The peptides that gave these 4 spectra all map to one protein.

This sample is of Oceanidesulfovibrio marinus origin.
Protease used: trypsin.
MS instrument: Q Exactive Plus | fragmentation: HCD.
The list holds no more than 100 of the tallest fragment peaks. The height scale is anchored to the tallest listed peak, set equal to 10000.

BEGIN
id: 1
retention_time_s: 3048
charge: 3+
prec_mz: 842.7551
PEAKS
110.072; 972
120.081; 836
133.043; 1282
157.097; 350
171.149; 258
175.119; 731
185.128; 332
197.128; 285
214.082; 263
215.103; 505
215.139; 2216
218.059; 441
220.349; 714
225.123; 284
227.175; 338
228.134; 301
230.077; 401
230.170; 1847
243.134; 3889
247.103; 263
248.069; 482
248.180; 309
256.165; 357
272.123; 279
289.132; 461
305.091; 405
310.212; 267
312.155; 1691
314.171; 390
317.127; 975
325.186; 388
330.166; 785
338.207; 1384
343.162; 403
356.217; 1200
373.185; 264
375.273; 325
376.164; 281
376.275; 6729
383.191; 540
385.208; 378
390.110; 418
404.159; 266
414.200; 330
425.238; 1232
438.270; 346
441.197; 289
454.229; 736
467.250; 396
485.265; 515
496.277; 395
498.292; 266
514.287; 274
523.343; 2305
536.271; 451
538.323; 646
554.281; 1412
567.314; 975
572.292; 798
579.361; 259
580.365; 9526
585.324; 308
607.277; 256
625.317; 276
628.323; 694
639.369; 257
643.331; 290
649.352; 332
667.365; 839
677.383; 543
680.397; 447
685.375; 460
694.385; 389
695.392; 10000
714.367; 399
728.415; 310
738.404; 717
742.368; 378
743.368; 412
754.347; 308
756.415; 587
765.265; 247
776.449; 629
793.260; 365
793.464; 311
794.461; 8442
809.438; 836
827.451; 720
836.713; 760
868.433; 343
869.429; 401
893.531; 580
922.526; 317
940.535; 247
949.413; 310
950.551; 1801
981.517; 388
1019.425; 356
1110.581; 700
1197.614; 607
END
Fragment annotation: y(1) +K(+229.16) 376.275; y(2) +F 523.343; y(3) +G 580.365; y(4) +D 695.392; y(5) +V 794.461; y(6) +V 893.531; y(7) +G 950.551; y(8) +C(+57.02) 1110.581; y(9) +S 1197.614; b(2) +EI 243.134; b(3) +L 356.217; b(4) +E 485.265; b(5) +S 572.292; b(6) +I 685.375; b(7) +A 756.415; b(8) +A 827.451; b(9) +L 940.535; y(4)-H2O 677.383; y(5)-H2O 776.449; b(2)-H2O 225.123; b(3)-H2O 338.207; b(4)-H2O 467.250; b(5)-H2O 554.281; b(6)-H2O 667.365; b(7)-H2O 738.404; b(8)-H2O 809.438; b(9)-H2O 922.526; a(2) 215.139; a(7) 728.415; GV internal 157.097; IA internal 185.128; VD internal 215.103; C(+57.02)G internal 218.059; IL internal 227.175; LN internal 228.134; ND internal 230.077; C(+57.02)S internal 248.069; IAA internal 256.165; VDG internal 272.123; SC(+57.02)G internal 305.091; LES-H2O internal 312.155; VVD internal 314.171; C(+57.02)GV internal 317.127; LES internal 330.166; LND internal 343.162; NDC(+57.02) internal 390.110; SC(+57.02)GV internal 404.159; ALND internal 414.200; imm F 120.081; imm C(cam) 133.043; cleaved tag 230.170
Hits: {"EILESIAALNDC(+57.02)SC(+57.02)GVVDGFK(+229.16)": "near certain"}

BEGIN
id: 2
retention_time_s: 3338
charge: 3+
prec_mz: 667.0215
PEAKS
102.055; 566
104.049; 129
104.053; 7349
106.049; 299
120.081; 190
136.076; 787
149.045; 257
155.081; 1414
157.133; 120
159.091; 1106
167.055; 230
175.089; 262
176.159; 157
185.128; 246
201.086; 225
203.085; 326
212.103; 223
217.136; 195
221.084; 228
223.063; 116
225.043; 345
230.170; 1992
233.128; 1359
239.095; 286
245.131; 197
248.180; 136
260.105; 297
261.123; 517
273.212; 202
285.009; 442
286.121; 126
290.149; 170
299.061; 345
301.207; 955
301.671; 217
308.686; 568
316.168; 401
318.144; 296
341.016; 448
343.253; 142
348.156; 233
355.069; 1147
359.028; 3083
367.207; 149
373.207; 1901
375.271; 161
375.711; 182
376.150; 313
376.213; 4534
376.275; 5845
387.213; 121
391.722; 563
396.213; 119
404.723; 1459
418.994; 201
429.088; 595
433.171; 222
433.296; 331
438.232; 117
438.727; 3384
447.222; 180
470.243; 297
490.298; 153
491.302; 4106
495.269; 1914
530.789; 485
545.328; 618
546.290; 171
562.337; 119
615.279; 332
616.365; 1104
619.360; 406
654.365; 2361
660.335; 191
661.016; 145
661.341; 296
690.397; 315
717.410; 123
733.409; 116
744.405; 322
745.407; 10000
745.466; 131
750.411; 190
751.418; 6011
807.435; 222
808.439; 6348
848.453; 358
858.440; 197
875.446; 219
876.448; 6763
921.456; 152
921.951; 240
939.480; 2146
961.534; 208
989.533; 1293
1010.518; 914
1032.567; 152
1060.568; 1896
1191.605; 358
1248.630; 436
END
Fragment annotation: y(1) +K(+229.16) 376.275; y(2) +D 491.302; y(3) +Y 654.365; y(4) +P 751.418; y(4)++ 376.213; y(5) +G 808.439; y(5)++ 404.723; y(6) +M 939.480; y(6)++ 470.243; y(7) +A 1010.518; b(1) +(+229.16)-A 301.207; b(3) +PF 545.328; b(4) +A 616.365; b(5) +E 745.407; b(6) +M 876.448; b(7) +L 989.533; b(8) +A 1060.568; b(9) +M 1191.605; b(10) +G 1248.630; y(4)-H2O 733.409; y(4)-H2O++ 367.207; y(5)-NH3++ 396.213; b(6)-H2O 858.440; a(1) 273.212; a(5) 717.410; a(6) 848.453; a(7) 961.534; a(8) 1032.567; p-H2O+++ 661.016; p-NH3+++ 661.341; GP internal 155.081; LA-CO internal 157.133; AM-CO internal 175.089; LA internal 185.128; AE internal 201.086; AM internal 203.085; ML-CO internal 217.136; PY-CO internal 233.128; ML internal 245.131; AMG internal 260.105; PY internal 261.123; MGP internal 286.121; PFA internal 316.168; GPY internal 318.144; FAE internal 348.156; PYD internal 376.150; GPYD internal 433.171; imm E 102.055; imm M 104.053; imm F 120.081; imm Y 136.076; cleaved tag 230.170
Hits: {"(+229.16)-APFAEMLAMGPYDK(+229.16)": "near certain"}

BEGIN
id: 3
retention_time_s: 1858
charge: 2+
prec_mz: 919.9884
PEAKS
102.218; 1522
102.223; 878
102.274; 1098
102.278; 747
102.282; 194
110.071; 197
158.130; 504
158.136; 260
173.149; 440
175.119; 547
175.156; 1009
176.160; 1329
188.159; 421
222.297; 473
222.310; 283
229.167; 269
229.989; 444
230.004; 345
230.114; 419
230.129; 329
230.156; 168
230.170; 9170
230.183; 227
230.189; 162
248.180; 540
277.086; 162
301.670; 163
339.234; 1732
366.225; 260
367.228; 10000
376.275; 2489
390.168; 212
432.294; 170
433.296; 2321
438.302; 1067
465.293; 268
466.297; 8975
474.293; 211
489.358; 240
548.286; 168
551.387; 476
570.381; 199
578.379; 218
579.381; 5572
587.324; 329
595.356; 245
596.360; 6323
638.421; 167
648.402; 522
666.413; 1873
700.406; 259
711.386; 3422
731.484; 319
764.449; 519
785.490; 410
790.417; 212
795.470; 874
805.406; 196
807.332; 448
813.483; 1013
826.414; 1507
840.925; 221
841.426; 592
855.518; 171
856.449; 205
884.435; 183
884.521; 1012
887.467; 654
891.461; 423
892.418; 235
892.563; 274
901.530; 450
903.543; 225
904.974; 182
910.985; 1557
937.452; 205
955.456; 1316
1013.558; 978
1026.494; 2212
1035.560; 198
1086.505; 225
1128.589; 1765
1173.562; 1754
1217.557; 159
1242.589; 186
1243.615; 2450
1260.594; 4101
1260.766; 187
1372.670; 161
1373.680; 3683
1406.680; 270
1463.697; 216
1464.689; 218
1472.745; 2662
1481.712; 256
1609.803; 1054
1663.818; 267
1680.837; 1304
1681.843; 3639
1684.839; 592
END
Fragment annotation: y(1) +K(+229.16) 376.275; y(2) +G 433.296; y(3) +Y 596.360; y(4) +D 711.386; y(5) +D 826.414; y(6) +E 955.456; y(7) +A 1026.494; y(8) +F 1173.562; y(9) +S 1260.594; y(10) +I 1373.680; y(11) +V 1472.745; b(1) +(+229.16)-H 367.228; b(2) +V 466.297; b(3) +I 579.381; b(4) +S 666.413; b(5) +F 813.483; b(6) +A 884.521; b(7) +E 1013.558; b(8) +D 1128.589; b(9) +D 1243.615; b(10) +Y 1406.680; b(11) +G 1463.697; y(6)-H2O 937.452; y(9)-H2O 1242.589; b(4)-H2O 648.402; b(5)-H2O 795.470; a(1) 339.234; a(2) 438.302; a(3) 551.387; a(4) 638.421; a(5) 785.490; p-H2O++ 910.985; imm H 110.071; cleaved tag 230.170; b(11) iso1 1464.689
Hits: {"(+229.16)-HVISFAEDDYGK(+229.16)": "near certain"}

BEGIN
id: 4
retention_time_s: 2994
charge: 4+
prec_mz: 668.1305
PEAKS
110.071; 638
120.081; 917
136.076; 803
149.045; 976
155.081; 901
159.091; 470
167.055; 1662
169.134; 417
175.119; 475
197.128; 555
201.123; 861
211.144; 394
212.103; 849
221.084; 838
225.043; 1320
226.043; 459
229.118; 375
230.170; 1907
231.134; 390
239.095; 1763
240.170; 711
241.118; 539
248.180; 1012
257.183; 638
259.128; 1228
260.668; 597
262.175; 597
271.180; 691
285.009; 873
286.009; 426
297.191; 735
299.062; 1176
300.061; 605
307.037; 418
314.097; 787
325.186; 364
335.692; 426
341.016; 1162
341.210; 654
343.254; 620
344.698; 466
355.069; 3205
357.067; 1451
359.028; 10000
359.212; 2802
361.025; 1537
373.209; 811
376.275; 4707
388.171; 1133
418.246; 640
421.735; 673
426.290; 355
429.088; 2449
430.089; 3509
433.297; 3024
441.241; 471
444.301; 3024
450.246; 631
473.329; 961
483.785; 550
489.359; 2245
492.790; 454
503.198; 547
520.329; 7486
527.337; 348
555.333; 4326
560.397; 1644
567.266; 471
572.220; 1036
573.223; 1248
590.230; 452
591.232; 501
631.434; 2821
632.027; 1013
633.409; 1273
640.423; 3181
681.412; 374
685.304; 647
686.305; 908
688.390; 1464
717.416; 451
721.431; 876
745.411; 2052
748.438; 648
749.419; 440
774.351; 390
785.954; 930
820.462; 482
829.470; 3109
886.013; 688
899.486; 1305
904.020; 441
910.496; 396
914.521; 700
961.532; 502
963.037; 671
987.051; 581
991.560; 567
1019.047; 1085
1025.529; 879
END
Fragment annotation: y(1) +K(+229.16) 376.275; y(2) +G 433.297; y(3) +S 520.329; y(3)++ 260.668; y(4) +L 633.409; y(5) +N(+0.98) 748.438; y(11)++ 721.431; y(12)++ +E 785.954; y(13)++ +S 829.470; y(14)++ +I 886.013; y(15)++ +G 914.521; y(17)++ +GP 991.560; b(1) +(+229.16)-L 343.254; b(2) +T 444.301; b(4) +PM(+15.99) 688.390; b(5) +G 745.411; b(7) +PG 899.486; b(12)++ 749.419; b(15)++ +PVL 904.020; b(16)++ +D 961.532; b(17)++ +N(+0.98) 1019.047; y(13)-H2O++ 820.462; b(2)-H2O 426.290; b(5)-CH4SO 681.412; a(5) 717.416; GPG internal 212.103; GPGI internal 325.186; cleaved tag 230.170
Hits: {"(+229.16)-LTPM(+15.99)GPGISELRPVLDN(+0.98)LSGK(+229.16)": "near certain"}

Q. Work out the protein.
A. OmpA-like domain-containing protein (DQK91_12675, A0A6P1ZG84).

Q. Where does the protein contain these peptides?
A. APFAEMLAMGPYDK (85-98), LTPMGPGISELRPVLDNLSGK (118-138), HVISFAEDDYGK (172-183), EILESIAALNDCSCGVVDGFK (184-204).

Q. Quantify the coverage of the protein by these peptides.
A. 68 of 340 residues, which is 20%.